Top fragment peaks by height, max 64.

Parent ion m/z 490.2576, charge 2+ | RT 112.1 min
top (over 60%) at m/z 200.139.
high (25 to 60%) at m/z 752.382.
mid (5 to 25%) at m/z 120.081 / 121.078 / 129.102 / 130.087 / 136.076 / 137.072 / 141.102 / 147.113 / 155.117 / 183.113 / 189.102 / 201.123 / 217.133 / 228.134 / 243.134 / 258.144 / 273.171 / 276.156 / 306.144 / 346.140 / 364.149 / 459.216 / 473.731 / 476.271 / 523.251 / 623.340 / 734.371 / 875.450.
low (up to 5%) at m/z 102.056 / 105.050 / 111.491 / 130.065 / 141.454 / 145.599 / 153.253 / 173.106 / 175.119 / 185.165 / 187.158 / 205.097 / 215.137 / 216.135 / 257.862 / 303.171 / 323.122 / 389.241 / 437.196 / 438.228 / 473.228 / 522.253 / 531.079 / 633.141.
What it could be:
1. NIEFSLEK	confident
PTMs: none; Elemental formula: C44H70N10O15; Theoretical neutral mass: 978.5022 Da; Intensity explained: 64%; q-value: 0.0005; Source protein: NAD(P)H-quinone oxidoreductase subunit 5, chloroplastic (ndhF, Q6YXQ6); Position in protein: 617-624; Taxon: Physcomitrium patens; Measured neutral mass: 978.501 Da; Residues the ladder does not order: N1-I2
Peak annotations: 102.06 is imm. E, 120.08 is imm. F, 129.10 is y1-H2O, 130.09 is y1-NH3, 147.11 is y1, 183.11 is int SL-H2O, 200.14 is a2, 201.12 is int SL, 215.14 is int IE-CO, 228.13 is b2, 243.13 is int IE, 258.14 is y2-H2O, 276.16 is y2, 303.17 is y5-H2O++, 346.14 is int EFS-H2O, 364.15 is int EFS, 389.24 is y3, 476.27 is y4, 623.34 is y5, 734.37 is y6-H2O, 752.38 is y6

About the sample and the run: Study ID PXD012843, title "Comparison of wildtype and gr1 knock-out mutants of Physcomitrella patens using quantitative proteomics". Source species: Physcomitrium patens. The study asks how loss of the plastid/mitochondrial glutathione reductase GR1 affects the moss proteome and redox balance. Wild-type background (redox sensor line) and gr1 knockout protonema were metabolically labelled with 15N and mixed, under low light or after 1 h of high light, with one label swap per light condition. Recorded for this sample: material: protonema; treatment: high light; time: 1 h; mixed genotypes: wild type background (plastid roGFP2 sensor line) and gr1 knockout. Proteolysis: trypsin. Setup: Q Exactive, HCD.